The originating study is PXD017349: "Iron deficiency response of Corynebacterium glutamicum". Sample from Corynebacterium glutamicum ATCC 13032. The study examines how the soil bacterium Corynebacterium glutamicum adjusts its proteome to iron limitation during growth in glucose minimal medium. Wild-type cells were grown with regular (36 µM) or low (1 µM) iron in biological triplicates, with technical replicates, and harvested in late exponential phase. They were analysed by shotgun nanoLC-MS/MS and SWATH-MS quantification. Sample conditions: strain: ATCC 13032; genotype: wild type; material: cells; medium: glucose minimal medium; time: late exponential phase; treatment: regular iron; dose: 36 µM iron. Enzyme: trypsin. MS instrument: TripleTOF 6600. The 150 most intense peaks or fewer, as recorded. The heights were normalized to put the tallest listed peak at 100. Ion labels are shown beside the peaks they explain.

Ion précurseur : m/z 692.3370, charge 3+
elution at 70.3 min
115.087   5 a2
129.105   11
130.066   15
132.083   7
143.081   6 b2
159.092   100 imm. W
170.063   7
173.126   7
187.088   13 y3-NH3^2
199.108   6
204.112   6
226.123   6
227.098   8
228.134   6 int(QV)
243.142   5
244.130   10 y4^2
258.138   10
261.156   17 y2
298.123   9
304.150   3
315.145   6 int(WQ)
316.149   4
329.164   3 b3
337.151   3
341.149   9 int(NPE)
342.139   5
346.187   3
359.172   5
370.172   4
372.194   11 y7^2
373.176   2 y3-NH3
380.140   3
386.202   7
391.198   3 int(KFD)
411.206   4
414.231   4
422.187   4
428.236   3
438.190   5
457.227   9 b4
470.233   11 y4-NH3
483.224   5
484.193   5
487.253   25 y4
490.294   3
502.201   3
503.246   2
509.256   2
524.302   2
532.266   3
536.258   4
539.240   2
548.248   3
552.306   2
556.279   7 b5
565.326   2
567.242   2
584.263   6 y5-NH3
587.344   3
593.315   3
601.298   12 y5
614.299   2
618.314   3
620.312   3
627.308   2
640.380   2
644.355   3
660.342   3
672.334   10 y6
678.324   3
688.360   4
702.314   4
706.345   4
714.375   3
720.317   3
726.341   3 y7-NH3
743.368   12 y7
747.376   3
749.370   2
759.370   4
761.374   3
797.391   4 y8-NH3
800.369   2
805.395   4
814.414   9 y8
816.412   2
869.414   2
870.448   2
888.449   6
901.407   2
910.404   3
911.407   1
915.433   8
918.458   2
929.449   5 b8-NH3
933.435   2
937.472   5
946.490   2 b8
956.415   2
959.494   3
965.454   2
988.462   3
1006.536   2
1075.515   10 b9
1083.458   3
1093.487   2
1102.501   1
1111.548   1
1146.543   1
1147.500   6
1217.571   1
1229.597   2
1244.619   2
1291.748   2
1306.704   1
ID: AAWQVKFDEWAAANPENK, probability 99%
Calculated monoisotopic mass: 2073.9908 Da
Error: -0.8 ppm
Explained intensity: 49%
Backbone bonds with an ion: 12 of 17
Protein match: Transketolase (Cgl1574, Q8NQ65)
Position in protein: 308-325
Protein's organism: Corynebacterium glutamicum
Stretches of unproven order: K6-D8, P15-E16, N17-K18